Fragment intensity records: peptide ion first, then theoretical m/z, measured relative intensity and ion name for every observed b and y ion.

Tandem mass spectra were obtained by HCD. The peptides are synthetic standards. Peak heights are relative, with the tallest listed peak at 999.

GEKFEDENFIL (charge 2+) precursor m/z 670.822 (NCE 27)
132.102 103 y1
187.071 27 b2
245.186 268 y2
315.166 27 b3
392.254 7 y3
418.177 12 b7^2+
462.235 34 b4
475.199 116 b8^2+
548.733 315 b9^2+
591.277 171 b5
605.275 21 b10^2+
706.304 84 b6
835.347 104 b7
949.390 519 b8
1096.458 999 b9
1154.573 14 y9
1209.542 87 b10

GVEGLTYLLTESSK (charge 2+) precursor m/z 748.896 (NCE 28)
147.113 299 y1
157.097 375 b2
234.145 122 y2
286.140 157 b3
321.177 112 y3
343.161 206 b4
450.219 171 y4
456.245 105 b5
551.267 336 y5
664.351 363 y6
720.385 287 y13^2+
777.435 427 y7
940.499 671 y8
1041.546 999 y9
1154.630 202 y10
1211.652 500 y11
1340.694 241 y12

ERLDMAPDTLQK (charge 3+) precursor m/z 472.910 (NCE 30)
147.113 104 y1
257.635 11 b4^2+
275.171 107 y2
286.151 13 b2
323.155 10 b5^2+
351.195 670 y6^2+
386.714 9 y7^2+
388.255 55 y3
489.303 212 y4
514.262 895 b4
604.330 272 y5
644.340 35 y11^2+
645.302 982 b5
701.383 999 y6
716.340 430 b6
772.420 45 y7

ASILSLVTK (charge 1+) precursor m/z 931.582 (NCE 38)
147.113 323 y1
159.076 125 b2
248.160 999 y2
272.160 866 b3
347.229 463 y3
385.245 330 b4
460.313 208 y4
472.277 367 b5
547.345 308 y5
585.361 70 b6
660.429 114 y6

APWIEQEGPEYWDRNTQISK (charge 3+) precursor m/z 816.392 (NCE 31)
147.113 117 y1
169.097 500 b2
234.145 733 y2
347.229 256 y3
355.176 830 b3
468.261 92 b4
597.303 103 b5
768.876 119 y12^2+
797.386 697 y13^2+
861.908 425 y14^2+
925.937 446 y15^2+
990.458 999 y16^2+
1047.000 738 y17^2+
1140.040 528 y18^2+

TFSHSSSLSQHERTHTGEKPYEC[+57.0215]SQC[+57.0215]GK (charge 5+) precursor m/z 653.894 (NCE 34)
147.113 321 y1
204.134 545 y2
249.123 648 b2
364.165 619 y3
370.147 124 y6^2+
473.214 191 b4
492.223 158 y4
560.246 148 b5
564.726 620 y9^2+
579.255 651 y5
600.276 168 b11^2+
628.774 318 y10^2+
689.639 190 y17^3+
713.339 189 b19^3+
721.806 155 y12^2+
734.310 381 b7
735.325 808 y18^3+
739.286 653 y6
772.329 443 y13^2+
778.011 227 y19^3+
807.022 504 y20^3+
847.394 206 b8
868.329 490 y7
931.749 467 y24^3+
1031.392 354 y8
1128.445 999 y9

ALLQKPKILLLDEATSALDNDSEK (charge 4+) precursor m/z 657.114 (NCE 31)
147.113 90 y1
185.128 406 b2
276.155 38 y2
298.213 176 b3
326.213 38 b6^2+
363.187 156 y3
410.688 217 y7^2+
411.288 22 b11^3+
426.271 109 b4
446.206 39 y8^2+
446.803 18 b8^2+
449.631 34 b12^3+
478.214 71 y4
489.722 56 y9^2+
492.645 42 b13^3+
503.345 26 b9^2+
516.324 59 b14^3+
550.006 53 b15^3+
554.366 44 b5
559.887 57 b10^2+
592.257 329 y5
616.429 92 b11^2+
673.942 357 b12^2+
707.284 999 y6
738.463 367 b13^2+
773.982 245 b14^2+
820.368 782 y7
824.506 36 b15^2+
868.022 48 b16^2+
891.405 330 y8
892.598 29 b8
903.540 40 b17^2+
978.437 267 y9
1079.485 92 y10
1118.766 29 b10

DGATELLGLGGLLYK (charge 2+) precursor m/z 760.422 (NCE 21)
147.113 99 y1
244.093 80 b3
310.176 158 y2
345.140 97 b4
423.260 80 y3
474.183 135 b5
587.267 309 b6
593.366 122 y5
638.879 89 y12^2+
650.387 436 y6
700.351 385 b7
757.373 95 b8
763.471 75 y7
820.493 999 y8
870.457 190 b9
927.478 84 b10
933.577 358 y9
1046.661 263 y10
1175.703 89 y11
1210.668 64 b13
1276.751 121 y12

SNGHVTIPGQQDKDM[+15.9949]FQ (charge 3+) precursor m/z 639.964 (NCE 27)
147.076 999 y1
294.145 186 y2
396.163 106 b4
495.231 177 b5
496.251 80 b10^2+
560.281 40 b11^2+
596.279 279 b6
605.264 447 y10^2+
684.302 38 y5
709.363 860 b7
739.355 113 b14^2+
799.329 164 y6
812.873 243 b15^2+
863.437 120 b9
886.407 114 b16^2+
927.388 133 y7
991.496 63 b10

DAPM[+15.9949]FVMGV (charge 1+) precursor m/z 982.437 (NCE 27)
284.124 56 b3
306.148 70 y3
431.159 228 b4
552.285 53 y5
578.228 588 b5
677.296 963 b6
796.373 999 y7
808.337 392 b7
865.358 192 b8